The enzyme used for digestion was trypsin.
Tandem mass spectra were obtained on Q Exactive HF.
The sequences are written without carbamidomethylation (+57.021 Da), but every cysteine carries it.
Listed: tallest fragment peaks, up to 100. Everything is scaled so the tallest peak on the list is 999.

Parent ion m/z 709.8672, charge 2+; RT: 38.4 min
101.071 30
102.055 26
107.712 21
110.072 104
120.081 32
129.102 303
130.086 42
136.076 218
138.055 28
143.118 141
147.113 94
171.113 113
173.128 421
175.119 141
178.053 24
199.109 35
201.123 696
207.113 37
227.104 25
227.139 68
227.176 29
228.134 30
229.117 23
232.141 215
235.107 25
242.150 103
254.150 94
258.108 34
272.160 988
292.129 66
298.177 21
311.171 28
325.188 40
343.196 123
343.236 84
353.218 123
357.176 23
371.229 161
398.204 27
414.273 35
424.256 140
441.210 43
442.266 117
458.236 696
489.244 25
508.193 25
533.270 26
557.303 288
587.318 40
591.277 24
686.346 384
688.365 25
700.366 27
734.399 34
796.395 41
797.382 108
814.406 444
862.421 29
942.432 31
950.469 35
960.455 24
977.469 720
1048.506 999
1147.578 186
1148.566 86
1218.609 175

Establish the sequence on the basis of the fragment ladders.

Since the precursor at m/z 709.8672 has charge 2+, its neutral mass is 1417.720 Da.

For the y series, read from the C-terminus and start from water plus a proton (19.018):
y1 175.119: +156.101 = R
y2 232.141: +57.022 = G
y4 458.236: +226.095 = maybe E + P; order not shown
y5 557.303: +99.067 = V
y6 686.346: +129.043 = E
y7 814.406: +128.060 = Q
y8 977.469: +163.063 = Y
y9 1048.506: +71.037 = A
y10 1147.578: +99.072 = V
y11 1218.609: +71.031 = A
What remains between the final y ion and the whole peptide (MH+)? 200.12 = maybe L/I + S, or T + V; order not shown

Reading the b ions from the N-terminus, with a proton (1.007) as the start:
b2 201.123: +200.116 = maybe L/I + S, or T + V; order not shown
b3 272.160: +71.037 = A
b4 371.229: +99.069 = V
b5 442.266: +71.037 = A

Reading, N- to C-terminus: (200.116 Da)AVAYQEV(226.095 Da)GR (unresolved stretches are given as masses).

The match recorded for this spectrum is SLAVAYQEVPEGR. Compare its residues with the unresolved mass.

The gap of 200.116 is SL, calculated 200.116.
The gap of 226.095 is PE, calculated 226.095.
The peptide's calculated mass is 1417.720 Da.

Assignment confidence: firm
Fragment matches:
175.12: y1
232.14: y2
458.24: y4
557.30: y5
686.35: y6
814.41: y7
977.47: y8
1048.51: y9
1147.58: y10
1218.61: y11
201.12: b2
272.16: b3
371.23: b4
442.27: b5
441.21: y4-NH3
796.40: y7-H2O
797.38: y7-NH3
254.15: b3-H2O
353.22: b4-H2O
424.26: b5-H2O
587.32: b6-H2O
173.13: a2
343.24: a4
414.27: a5
143.12: internal AV-CO
171.11: internal AV
199.11: internal PE-CO
207.11: internal AY-CO
227.10: internal PE
229.12: internal EV
235.11: internal AY
242.15: internal AVA
258.11: internal QE
292.13: internal YQ
357.18: internal QEV
101.07: imm(Q)
102.06: imm(E)
136.08: imm(Y)